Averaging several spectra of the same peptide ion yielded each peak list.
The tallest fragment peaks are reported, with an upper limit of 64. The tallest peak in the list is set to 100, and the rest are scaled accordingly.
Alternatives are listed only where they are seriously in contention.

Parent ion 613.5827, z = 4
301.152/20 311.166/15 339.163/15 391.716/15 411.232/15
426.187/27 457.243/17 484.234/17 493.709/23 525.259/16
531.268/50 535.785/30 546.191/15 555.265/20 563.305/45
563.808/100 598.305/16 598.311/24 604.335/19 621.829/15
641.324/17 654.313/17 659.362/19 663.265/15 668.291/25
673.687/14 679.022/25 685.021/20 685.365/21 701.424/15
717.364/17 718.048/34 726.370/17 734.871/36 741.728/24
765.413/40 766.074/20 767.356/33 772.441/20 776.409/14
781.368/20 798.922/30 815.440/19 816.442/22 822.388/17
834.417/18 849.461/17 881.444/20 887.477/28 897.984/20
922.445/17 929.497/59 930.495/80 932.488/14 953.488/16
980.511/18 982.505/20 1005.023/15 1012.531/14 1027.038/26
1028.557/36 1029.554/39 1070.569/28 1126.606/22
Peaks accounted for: y(5) at 531.27, y(6) at 659.36, y(7) at 772.44, y(10) at 1070.57, y(10)²⁺ at 535.79, y(12)²⁺ at 621.83, y(14)²⁺ at 734.87, y(15)²⁺ at 798.92, y(17)²⁺ at 897.98, b(4) at 301.15, y(14)-NH3²⁺ at 726.37, y(18)-NH3²⁺ at 953.49
Candidate sequences:
  SAAAVEQVVKPETAPSNIKPESAK, 0.90
Theoretical neutral mass: 2450.3017 Da; Share of listed intensity explained: 19%

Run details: The sample derives from Zea mays. Fragmentation method: CID.